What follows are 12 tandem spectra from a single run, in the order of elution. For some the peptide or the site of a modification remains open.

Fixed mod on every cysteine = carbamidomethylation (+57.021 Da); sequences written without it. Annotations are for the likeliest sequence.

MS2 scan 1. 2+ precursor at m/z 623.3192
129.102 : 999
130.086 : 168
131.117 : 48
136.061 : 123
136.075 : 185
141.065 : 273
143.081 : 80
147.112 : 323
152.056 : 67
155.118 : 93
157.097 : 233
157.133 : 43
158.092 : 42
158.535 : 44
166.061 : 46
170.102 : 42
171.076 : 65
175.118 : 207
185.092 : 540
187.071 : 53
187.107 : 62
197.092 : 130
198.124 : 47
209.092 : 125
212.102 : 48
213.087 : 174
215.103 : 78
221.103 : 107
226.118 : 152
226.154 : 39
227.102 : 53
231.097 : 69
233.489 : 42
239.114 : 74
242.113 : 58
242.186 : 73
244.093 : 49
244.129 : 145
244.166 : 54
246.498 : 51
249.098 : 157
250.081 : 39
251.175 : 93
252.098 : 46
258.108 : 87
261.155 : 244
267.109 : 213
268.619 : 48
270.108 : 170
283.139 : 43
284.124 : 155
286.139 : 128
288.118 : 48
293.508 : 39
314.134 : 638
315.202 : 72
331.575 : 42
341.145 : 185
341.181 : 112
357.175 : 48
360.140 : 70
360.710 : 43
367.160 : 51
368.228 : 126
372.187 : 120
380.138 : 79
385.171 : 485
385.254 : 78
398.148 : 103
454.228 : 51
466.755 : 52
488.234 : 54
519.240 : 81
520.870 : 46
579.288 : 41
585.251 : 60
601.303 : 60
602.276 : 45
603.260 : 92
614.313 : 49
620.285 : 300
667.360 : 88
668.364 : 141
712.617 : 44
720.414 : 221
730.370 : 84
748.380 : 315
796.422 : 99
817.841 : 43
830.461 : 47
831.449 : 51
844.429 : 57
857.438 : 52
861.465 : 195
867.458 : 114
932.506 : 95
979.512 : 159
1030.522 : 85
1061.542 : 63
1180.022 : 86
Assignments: 147.112 is y1, 261.155 is y2, 519.240 is y4, 620.285 is y5, 748.380 is y6, 861.465 is y7, 932.506 is y8, 466.755 is y8++, 1061.542 is y9, 185.092 is b2, 314.134 is b3, 385.171 is b4, 129.102 is y1-H2O, 130.086 is y1-NH3, 244.129 is y2-NH3, 372.187 is y3-H2O, 602.276 is y5-H2O, 603.260 is y5-NH3, 730.370 is y6-H2O, 367.160 is b4-H2O, 157.097 is a2, 286.139 is a3, 357.175 is a4, 614.313 is parent-H2O++, 258.108 is int GEA, 360.140 is int TEE, 488.234 is int KTEE
Assignment: [Delta:H(2)C(2)]-TGEALKTEENK (prob. 90%)
Bonds covered: 8 of 10

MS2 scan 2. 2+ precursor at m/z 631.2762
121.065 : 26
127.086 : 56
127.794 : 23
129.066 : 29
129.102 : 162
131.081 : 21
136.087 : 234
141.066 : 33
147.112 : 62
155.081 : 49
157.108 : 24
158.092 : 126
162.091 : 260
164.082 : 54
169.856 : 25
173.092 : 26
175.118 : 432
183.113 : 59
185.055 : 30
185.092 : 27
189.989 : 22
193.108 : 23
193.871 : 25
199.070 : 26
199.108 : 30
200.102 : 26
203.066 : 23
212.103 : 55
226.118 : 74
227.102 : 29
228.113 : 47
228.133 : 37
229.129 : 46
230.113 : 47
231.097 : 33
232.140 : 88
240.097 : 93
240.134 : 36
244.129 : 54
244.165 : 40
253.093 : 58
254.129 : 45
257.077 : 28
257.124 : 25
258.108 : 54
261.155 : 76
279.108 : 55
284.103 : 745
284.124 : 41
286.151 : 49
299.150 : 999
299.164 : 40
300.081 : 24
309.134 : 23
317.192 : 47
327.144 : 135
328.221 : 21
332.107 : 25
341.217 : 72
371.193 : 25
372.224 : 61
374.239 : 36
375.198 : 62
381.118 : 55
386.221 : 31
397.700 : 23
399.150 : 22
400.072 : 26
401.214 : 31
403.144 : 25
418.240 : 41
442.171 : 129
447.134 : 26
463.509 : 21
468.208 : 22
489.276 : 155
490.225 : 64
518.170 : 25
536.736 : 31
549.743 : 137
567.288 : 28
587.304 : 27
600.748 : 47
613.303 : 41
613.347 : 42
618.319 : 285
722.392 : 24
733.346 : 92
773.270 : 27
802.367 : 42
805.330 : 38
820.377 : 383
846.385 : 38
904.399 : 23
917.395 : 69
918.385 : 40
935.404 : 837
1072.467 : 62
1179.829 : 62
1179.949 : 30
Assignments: 175.118 is y1, 317.192 is y3, 418.240 is y4, 489.276 is y5, 618.319 is y6, 733.346 is y7, 820.377 is y8, 935.404 is y9, 468.208 is y9++, 1072.467 is y10, 536.736 is y10++, 327.144 is b2, 442.171 is b3, 773.270 is b6, 157.108 is y1-H2O, 158.092 is y1-NH3, 229.129 is y2-NH3, 401.214 is y4-NH3, 802.367 is y8-H2O, 917.395 is y9-H2O, 918.385 is y9-NH3, 309.134 is b2-H2O, 162.091 is a1, 299.150 is a2, 155.081 is int AT-H2O, 173.092 is int AT, 185.055 is int DS-H2O, 203.066 is int DS, 226.118 is int ATA-H2O, 244.129 is int ATA, 253.093 is int HD, 332.107 is int SDE, 403.144 is int SDEA, 447.134 is int DSDE
Assignment: [Delta:H(2)C(2)]-YHDSDEATAAR (prob. 85%) or none of these (prob. 15%)
Bonds covered: 9 of 10

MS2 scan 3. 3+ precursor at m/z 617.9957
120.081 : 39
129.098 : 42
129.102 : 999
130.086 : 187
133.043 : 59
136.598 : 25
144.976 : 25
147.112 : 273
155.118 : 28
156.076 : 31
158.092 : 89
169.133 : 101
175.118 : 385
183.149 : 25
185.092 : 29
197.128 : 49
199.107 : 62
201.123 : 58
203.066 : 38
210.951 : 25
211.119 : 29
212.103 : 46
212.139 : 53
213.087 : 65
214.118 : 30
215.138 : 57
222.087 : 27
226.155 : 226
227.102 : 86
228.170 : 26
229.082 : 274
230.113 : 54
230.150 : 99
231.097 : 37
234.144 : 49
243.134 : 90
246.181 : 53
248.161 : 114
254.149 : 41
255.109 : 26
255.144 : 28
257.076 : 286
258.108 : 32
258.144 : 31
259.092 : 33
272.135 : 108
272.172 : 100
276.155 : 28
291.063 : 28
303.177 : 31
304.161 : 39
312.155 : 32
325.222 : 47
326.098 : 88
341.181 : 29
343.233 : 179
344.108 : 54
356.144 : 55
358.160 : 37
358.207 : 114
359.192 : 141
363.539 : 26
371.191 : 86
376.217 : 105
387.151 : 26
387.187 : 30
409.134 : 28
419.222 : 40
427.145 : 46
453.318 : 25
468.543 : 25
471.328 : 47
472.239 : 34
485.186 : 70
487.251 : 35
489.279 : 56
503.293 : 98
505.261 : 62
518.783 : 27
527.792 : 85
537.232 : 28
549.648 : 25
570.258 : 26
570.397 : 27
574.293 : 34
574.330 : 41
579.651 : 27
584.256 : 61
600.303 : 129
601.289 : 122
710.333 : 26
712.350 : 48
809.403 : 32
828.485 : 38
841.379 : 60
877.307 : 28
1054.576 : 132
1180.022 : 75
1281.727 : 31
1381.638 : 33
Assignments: 147.112 is y1, 246.181 is y2, 343.233 is y3, 471.328 is y4, 570.397 is y5, 828.485 is y7, 1054.576 is y9, 527.792 is y9++, 257.076 is b2, 344.108 is b3, 1381.638 is b12, 129.102 is y1-H2O, 130.086 is y1-NH3, 228.170 is y2-H2O, 325.222 is y3-H2O, 453.318 is y4-H2O, 518.783 is y9-H2O++, 326.098 is b3-H2O, 427.145 is b4-H2O, 229.082 is a2, 356.144 is int PEE, 358.160 is int EEV, 485.186 is int PEEE, 584.256 is int PEEEV, 710.333 is int PKPEEE, 712.350 is int PEEEVK
Assignment: [Delta:H(2)C(2)]-DDSTKPKPEEEVKPVK (prob. 85%) or none of these (prob. 15%)
Bonds covered: 9 of 15

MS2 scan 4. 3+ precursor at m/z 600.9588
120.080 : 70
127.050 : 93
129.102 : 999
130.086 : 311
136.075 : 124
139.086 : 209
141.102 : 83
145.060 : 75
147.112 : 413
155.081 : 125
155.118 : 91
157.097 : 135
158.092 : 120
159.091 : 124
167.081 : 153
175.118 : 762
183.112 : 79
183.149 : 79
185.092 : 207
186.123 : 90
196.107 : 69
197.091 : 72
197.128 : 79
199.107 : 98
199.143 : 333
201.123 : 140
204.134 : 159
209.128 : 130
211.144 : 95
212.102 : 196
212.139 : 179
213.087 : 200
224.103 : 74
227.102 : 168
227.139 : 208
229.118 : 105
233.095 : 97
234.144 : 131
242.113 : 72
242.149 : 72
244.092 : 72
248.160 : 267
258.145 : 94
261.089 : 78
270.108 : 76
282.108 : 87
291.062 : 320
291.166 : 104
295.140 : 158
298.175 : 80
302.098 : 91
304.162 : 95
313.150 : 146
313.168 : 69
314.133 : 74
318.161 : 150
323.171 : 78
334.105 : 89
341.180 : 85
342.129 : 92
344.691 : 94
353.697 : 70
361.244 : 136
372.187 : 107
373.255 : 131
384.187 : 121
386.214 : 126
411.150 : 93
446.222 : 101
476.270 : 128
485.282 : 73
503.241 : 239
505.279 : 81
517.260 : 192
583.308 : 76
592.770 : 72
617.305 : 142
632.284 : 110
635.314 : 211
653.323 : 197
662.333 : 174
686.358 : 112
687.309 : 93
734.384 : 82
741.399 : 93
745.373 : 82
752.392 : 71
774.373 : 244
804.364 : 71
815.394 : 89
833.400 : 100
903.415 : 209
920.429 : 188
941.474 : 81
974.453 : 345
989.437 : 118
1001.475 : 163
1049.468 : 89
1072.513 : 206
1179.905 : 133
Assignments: 147.112 is y1, 248.160 is y2, 361.244 is y3, 476.270 is y4, 662.333 is y6, 833.400 is y8, 920.429 is y9, 1049.468 is y10, 213.087 is b2, 341.180 is b3, 653.323 is b7, 752.392 is b8, 129.102 is y1-H2O, 130.086 is y1-NH3, 815.394 is y8-H2O, 323.171 is b3-H2O, 635.314 is b7-H2O, 318.161 is b7-H2O++, 734.384 is b8-H2O, 185.092 is a2, 212.102 is int PGG, 258.145 is int GTV, 302.098 is int GED, 313.150 is int PGGT
Assignment: [Delta:H(2)C(2)]-EGKPGGTVESGNGEDLTK (prob. 85%) or none of these (prob. 15%)
Bonds covered: 11 of 17

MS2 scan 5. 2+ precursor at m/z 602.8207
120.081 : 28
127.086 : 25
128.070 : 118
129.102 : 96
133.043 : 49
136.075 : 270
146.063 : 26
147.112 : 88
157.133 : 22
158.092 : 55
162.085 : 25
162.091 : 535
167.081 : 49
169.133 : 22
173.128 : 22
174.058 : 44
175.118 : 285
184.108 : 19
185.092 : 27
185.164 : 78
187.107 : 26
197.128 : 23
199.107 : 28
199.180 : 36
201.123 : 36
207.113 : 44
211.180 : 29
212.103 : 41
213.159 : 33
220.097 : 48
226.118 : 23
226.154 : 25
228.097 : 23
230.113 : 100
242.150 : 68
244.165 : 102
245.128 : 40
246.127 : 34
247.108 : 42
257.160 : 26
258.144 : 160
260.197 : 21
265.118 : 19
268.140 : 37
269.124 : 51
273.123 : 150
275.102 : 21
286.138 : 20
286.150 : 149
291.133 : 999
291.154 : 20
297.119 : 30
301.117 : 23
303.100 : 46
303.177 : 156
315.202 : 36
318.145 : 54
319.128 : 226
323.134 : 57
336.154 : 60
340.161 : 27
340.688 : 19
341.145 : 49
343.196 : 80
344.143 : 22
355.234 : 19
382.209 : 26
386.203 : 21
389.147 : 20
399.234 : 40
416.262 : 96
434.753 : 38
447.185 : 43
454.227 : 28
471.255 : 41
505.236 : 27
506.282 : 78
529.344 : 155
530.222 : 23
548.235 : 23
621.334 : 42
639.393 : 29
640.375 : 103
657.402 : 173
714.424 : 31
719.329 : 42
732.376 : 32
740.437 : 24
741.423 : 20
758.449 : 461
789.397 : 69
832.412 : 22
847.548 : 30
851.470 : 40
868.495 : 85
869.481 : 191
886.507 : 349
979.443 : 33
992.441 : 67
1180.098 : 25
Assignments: 175.118 is y1, 303.177 is y2, 416.262 is y3, 529.344 is y4, 657.402 is y5, 758.449 is y6, 886.507 is y7, 319.128 is b2, 447.185 is b3, 548.235 is b4, 158.092 is y1-NH3, 286.150 is y2-NH3, 399.234 is y3-NH3, 640.375 is y5-NH3, 740.437 is y6-H2O, 741.423 is y6-NH3, 868.495 is y7-H2O, 869.481 is y7-NH3, 434.753 is y7-H2O++, 301.117 is b2-H2O, 530.222 is b4-H2O, 128.070 is a1, 291.133 is a2, 212.103 is int QT-H2O, 230.113 is int QT, 242.150 is int QL, 343.196 is int TQL, 355.234 is int QLI, 471.255 is int QTQL, 136.075 is Y immonium
Assignment: [Delta:H(2)C(2)]-EYQTQLIQR (prob. 90%)
Bonds covered: 7 of 8

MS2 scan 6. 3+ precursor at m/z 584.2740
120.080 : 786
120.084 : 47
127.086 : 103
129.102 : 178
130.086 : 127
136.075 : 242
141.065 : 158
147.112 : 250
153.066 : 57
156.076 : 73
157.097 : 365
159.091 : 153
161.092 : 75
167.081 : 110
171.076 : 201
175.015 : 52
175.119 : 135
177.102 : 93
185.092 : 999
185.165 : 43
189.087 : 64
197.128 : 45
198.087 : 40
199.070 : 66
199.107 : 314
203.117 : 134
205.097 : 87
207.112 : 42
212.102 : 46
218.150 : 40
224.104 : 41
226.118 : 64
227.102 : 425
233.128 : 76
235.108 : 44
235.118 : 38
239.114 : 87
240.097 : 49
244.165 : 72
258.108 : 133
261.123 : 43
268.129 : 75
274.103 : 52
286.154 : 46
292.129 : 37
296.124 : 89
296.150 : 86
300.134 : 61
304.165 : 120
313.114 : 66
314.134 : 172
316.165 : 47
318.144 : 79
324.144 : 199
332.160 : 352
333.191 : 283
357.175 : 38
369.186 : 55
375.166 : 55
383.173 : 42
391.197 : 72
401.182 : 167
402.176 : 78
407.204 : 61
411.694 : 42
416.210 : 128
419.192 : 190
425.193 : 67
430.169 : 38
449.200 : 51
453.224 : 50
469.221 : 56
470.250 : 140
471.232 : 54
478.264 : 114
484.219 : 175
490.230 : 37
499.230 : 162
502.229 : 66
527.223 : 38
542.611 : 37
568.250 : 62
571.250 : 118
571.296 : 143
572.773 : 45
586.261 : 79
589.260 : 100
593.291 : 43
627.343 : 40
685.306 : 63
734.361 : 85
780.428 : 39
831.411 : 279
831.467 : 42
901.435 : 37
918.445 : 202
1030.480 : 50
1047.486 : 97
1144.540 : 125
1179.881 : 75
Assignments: 147.112 is y1, 333.191 is y2, 470.250 is y3, 571.296 is y4, 286.154 is y4++, 734.361 is y5, 831.411 is y6, 416.210 is y6++, 918.445 is y7, 1047.486 is y8, 1144.540 is y9, 572.773 is y9++, 185.092 is b2, 332.160 is b3, 419.192 is b4, 129.102 is y1-H2O, 130.086 is y1-NH3, 316.165 is y2-NH3, 453.224 is y3-NH3, 407.204 is y6-H2O++, 167.081 is b2-H2O, 401.182 is b4-H2O, 502.229 is b5-H2O, 589.260 is b6-H2O, 157.097 is a2, 304.165 is a3, 391.197 is a4, 161.092 is int ST-CO, 171.076 is int ST-H2O, 177.102 is int GF-CO, 189.087 is int ST, 199.107 is int PE-CO, 205.097 is int GF, 207.112 is int FS-CO, 227.102 is int PE, 233.128 is int PY-CO, 235.108 is int FS, 239.114 is int TH, 261.123 is int PY, 292.129 is int GFS, 296.124 is int SPE-H2O, 296.150 is int HW-CO, 314.134 is int SPE, 324.144 is int HW, 402.176 is int YTH, 425.193 is int THW, 449.200 is int SPYT, 499.230 is int PYTH, 685.306 is int PYTHW, 120.080 is F immonium, 136.075 is Y immonium, 159.091 is W immonium
Assignment: [Delta:H(2)C(2)]-TGFSTSPESPYTHWK (prob. 90%)
Bonds covered: 12 of 14

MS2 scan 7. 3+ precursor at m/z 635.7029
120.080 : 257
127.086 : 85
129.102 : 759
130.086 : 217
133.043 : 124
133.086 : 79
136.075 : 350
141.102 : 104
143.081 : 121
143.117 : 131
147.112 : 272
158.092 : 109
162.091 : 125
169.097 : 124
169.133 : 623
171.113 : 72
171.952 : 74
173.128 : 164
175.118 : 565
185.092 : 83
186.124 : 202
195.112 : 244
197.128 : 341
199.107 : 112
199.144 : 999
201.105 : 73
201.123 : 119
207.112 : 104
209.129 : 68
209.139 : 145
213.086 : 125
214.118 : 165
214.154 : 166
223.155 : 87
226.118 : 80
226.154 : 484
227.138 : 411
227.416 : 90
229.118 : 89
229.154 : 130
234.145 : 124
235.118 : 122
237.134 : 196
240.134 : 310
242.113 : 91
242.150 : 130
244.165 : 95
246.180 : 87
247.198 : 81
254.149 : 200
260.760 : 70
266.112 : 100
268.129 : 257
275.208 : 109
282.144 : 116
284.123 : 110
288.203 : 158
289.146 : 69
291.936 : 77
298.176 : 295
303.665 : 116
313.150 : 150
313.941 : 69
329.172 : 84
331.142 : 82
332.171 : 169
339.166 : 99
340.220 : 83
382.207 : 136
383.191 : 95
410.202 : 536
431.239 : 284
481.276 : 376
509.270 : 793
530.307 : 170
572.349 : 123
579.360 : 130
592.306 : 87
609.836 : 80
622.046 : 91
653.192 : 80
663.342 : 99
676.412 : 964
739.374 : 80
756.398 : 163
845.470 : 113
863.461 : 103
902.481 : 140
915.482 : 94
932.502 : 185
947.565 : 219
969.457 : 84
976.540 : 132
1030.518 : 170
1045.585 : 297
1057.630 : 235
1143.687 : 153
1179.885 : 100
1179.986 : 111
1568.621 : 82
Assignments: 147.112 is y1, 246.180 is y2, 173.128 is y3++, 579.360 is y5, 676.412 is y6, 947.565 is y9, 1143.687 is y11, 572.349 is y11++, 254.149 is b2, 592.306 is b6, 663.342 is b7, 129.102 is y1-H2O, 130.086 is y1-NH3, 229.154 is y2-NH3, 226.154 is a2
Assignment: [Delta:H(2)C(2)]-NLPPSGAVPVTGIPPHVVK (prob. 85%) or none of these (prob. 15%)
Bonds covered: 10 of 18

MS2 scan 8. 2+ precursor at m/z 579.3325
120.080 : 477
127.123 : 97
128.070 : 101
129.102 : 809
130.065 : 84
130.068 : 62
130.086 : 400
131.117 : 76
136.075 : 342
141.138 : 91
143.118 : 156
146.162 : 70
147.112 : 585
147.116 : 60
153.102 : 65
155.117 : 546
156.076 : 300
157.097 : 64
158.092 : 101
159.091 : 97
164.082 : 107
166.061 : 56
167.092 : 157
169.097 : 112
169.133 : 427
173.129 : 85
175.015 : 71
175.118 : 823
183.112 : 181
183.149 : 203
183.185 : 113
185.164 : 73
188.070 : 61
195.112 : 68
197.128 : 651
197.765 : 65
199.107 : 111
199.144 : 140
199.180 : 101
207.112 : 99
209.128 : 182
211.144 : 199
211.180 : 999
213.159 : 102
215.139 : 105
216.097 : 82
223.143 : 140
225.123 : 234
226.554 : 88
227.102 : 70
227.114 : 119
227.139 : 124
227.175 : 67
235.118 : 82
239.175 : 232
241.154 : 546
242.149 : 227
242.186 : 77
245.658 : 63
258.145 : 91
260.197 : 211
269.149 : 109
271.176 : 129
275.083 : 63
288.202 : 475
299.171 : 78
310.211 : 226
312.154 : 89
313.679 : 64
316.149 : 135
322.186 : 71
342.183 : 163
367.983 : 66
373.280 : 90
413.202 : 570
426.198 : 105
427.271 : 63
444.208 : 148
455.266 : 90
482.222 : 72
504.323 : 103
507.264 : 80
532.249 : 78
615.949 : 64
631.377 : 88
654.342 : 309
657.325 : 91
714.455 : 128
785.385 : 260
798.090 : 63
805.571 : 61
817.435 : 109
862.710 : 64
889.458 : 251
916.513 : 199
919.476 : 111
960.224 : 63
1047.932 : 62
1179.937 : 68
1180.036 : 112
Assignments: 147.112 is y1, 260.197 is y2, 373.280 is y3, 504.323 is y4, 714.455 is y6, 916.513 is y8, 242.149 is b2, 444.208 is b4, 654.342 is b6, 785.385 is b7, 129.102 is y1-H2O, 130.086 is y1-NH3, 242.186 is y2-H2O, 225.123 is b2-NH3, 312.154 is b3-NH3, 426.198 is b4-H2O
Assignment: [Delta:H(2)C(2)]-SKSDPIMLLK (prob. 85%) or none of these (prob. 15%)
Bonds covered: 6 of 9

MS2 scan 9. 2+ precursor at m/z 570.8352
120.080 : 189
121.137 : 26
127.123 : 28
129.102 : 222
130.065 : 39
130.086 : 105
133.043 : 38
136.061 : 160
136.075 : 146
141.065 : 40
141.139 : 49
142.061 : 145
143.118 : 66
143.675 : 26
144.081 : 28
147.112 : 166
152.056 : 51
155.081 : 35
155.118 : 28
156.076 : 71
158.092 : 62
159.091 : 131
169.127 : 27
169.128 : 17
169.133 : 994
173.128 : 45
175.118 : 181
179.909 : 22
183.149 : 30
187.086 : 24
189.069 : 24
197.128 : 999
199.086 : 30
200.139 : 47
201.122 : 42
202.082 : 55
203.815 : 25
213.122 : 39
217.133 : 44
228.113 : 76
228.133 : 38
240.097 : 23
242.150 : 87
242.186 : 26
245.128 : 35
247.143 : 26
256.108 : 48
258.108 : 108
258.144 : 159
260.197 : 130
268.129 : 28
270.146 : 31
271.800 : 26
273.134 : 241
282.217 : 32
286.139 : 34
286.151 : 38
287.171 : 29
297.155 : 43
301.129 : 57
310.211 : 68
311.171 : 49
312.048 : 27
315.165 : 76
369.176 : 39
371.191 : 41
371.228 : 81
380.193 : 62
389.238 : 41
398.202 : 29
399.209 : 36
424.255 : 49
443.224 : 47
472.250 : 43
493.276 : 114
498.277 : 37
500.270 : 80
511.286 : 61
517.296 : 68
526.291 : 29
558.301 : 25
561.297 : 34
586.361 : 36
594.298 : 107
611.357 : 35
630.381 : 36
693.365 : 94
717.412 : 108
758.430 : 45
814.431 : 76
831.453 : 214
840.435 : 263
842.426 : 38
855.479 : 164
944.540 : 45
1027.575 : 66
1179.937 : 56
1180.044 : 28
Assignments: 147.112 is y1, 260.197 is y2, 389.238 is y3, 517.296 is y4, 630.381 is y5, 717.412 is y6, 831.453 is y7, 944.540 is y8, 197.128 is b2, 310.211 is b3, 424.255 is b4, 511.286 is b5, 129.102 is y1-H2O, 130.086 is y1-NH3, 242.186 is y2-H2O, 371.228 is y3-H2O, 500.270 is y4-NH3, 814.431 is y7-NH3, 493.276 is b5-H2O, 169.133 is a2, 282.217 is a3, 173.128 is int SL-CO, 200.139 is int IN-CO, 201.122 is int SL, 202.082 is int NS, 228.133 is int IN, 240.097 is int QE-H2O, 242.150 is int LQ, 258.108 is int QE, 297.155 is int INS-H2O, 315.165 is int INS, 371.191 is int LQE, 443.224 is int NSLQ
Assignment: [Delta:H(2)C(2)]-LGINSLQELK (prob. 75%) or none of these (prob. 25%)

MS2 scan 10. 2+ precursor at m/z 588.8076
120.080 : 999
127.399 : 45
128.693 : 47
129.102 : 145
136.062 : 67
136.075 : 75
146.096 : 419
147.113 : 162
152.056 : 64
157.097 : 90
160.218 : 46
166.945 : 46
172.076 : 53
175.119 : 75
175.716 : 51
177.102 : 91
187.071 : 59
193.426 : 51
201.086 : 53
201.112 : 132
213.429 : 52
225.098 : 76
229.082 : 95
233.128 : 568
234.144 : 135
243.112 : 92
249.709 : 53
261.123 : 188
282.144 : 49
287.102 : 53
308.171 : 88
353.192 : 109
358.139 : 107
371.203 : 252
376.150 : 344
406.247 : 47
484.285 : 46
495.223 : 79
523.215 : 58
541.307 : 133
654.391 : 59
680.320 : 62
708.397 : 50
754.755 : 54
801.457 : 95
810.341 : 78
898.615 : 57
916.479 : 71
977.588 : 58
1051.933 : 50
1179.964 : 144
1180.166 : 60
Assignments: 147.113 is y1, 234.144 is y2, 371.203 is y3, 484.285 is y4, 541.307 is y5, 654.391 is y6, 801.457 is y7, 916.479 is y8, 261.123 is b2, 376.150 is b3, 523.215 is b4, 129.102 is y1-H2O, 353.192 is y3-H2O, 243.112 is b2-H2O, 358.139 is b3-H2O, 146.096 is a1, 233.128 is a2, 495.223 is a4, 225.098 is int HS, 308.171 is int GLH, 120.080 is F immonium
Assignment: [Delta:H(2)C(2)]-FSDFLGLHSK (prob. 85%) or none of these (prob. 15%)
Bonds covered: 8 of 9

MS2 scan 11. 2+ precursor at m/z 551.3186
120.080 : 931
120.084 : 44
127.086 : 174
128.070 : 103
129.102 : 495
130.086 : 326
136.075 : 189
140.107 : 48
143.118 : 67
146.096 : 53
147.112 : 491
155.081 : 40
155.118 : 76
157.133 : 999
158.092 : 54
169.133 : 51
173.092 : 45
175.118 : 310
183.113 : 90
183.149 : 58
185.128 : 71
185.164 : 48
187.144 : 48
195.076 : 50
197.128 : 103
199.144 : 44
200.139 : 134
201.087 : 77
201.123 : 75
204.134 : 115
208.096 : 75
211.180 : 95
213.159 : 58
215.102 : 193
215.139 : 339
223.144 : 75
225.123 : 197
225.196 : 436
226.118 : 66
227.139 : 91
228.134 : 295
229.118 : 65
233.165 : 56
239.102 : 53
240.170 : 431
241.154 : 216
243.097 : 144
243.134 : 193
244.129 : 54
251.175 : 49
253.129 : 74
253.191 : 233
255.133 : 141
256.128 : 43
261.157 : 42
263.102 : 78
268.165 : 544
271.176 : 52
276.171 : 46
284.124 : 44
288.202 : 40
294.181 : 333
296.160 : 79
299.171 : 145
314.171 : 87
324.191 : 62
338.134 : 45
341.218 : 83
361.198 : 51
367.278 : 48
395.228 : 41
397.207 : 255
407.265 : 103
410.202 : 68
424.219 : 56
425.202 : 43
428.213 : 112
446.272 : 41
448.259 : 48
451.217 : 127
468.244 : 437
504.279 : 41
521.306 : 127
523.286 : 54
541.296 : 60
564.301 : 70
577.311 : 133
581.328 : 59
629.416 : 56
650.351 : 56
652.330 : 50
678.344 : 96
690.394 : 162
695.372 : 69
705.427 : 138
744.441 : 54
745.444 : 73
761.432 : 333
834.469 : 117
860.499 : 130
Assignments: 147.112 is y1, 294.181 is y2, 407.265 is y3, 521.306 is y4, 261.157 is y4++, 705.427 is y6, 834.469 is y7, 140.107 is b1, 268.165 is b2, 397.207 is b3, 468.244 is b4, 581.328 is b5, 695.372 is b6, 129.102 is y1-H2O, 130.086 is y1-NH3, 276.171 is y2-H2O, 504.279 is y4-NH3, 451.217 is b4-NH3, 564.301 is b5-NH3, 678.344 is b6-NH3, 240.170 is a2, 296.160 is int EAL-H2O, 299.171 is int ALN, 314.171 is int EAL, 341.218 is int LNL, 428.213 is int EALN, 120.080 is F immonium
Assignment: [Delta:H(2)C(2)]-LQEALNLFK (prob. 90%)
Bonds covered: 8 of 8

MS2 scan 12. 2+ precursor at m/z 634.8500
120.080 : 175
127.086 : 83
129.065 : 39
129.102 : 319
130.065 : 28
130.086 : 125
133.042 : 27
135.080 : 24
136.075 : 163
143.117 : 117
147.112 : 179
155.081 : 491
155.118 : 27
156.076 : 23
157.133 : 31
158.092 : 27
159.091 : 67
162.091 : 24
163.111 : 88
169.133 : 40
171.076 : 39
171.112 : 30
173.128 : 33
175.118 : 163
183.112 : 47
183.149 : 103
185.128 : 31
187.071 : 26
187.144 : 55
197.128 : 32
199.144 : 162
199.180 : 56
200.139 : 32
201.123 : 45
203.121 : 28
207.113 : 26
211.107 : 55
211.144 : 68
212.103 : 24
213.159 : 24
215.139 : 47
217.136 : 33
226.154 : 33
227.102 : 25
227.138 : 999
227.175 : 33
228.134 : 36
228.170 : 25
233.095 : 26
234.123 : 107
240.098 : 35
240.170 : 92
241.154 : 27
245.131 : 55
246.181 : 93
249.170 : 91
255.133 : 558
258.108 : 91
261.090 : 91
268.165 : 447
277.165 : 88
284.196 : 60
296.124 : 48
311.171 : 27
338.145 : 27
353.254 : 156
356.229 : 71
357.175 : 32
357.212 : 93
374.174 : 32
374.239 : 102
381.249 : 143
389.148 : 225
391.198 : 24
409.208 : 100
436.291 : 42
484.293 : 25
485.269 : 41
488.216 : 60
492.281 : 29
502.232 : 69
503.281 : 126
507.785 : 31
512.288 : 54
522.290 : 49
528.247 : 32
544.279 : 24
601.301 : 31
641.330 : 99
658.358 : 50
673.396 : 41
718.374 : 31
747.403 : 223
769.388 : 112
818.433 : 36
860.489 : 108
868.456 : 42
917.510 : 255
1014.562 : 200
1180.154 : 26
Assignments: 147.112 is y1, 246.181 is y2, 374.239 is y3, 503.281 is y4, 747.403 is y6, 860.489 is y7, 917.510 is y8, 1014.562 is y9, 507.785 is y9++, 255.133 is b2, 409.208 is b4, 522.290 is b5, 129.102 is y1-H2O, 130.086 is y1-NH3, 228.170 is y2-H2O, 356.229 is y3-H2O, 357.212 is y3-NH3, 485.269 is y4-H2O, 391.198 is b4-H2O, 227.138 is a2, 268.165 is int PGL, 284.196 is int GLI, 357.175 is int EQV, 374.174 is int IME, 381.249 is int PGLI, 389.148 is int MEQ, 488.216 is int MEQV, 502.232 is int IMEQ, 512.288 is int PGLIM, 641.330 is int PGLIME
Assignment: [Delta:H(2)C(2)]-LDPGLIMEQVK (prob. 85%) or none of these (prob. 15%)
Bonds covered: 8 of 10

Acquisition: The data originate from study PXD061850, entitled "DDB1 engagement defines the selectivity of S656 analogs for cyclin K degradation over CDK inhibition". The material is from Homo sapiens. Recorded for this sample: strain: OCI-AML5; material: cells. Peptides were generated by digestion with trypsin. Instrument: Q Exactive HF, HCD.